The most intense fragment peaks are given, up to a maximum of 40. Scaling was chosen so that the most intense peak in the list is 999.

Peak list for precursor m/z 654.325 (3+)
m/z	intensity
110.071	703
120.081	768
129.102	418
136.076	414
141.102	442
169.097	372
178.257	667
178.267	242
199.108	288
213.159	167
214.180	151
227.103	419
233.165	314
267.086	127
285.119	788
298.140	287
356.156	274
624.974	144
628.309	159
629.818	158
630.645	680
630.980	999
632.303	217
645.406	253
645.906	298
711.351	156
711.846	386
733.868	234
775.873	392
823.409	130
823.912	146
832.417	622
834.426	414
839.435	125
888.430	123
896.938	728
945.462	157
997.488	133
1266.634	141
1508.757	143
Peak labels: 285.119: y2 +HE, 356.156: y3 +A, 632.303: y5 +YL, 711.846: y12^2+, 775.873: y13^2+ +Q, 832.417: y14^2+ +L, 896.938: y15^2+ +E, 945.462: y16^2+ +P, 630.645: y16^3+, 169.097: b2 +AP, 298.140: b3 +E, 823.409: y14-H2O^2+, 888.430: y15-NH3^2+, 141.102: a2, 199.108: int PE-CO, 227.103: int PE, 110.071: immonium H, 120.081: immonium F, 136.076: immonium Y, 630.980: y16^3+ isotope, 823.912: y14-H2O^2+ isotope
Proposed peptide: APELQAVRMFADYLAHE, very high
Matched intensity: 68%
Bond coverage: 8 of 16
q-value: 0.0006
Protein: Coatomer subunit epsilon (COPE, O14579)
Location: 78-94
Taxon: Homo sapiens
Order taken from the database: A6-D12, Y13-L14, H16-E17

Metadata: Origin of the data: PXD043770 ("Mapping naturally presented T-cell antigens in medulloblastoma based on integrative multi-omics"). Sample species: Homo sapiens. Measurement was carried out with no protease digestion. Instrument: Orbitrap Fusion Lumos; fragmentation: HCD.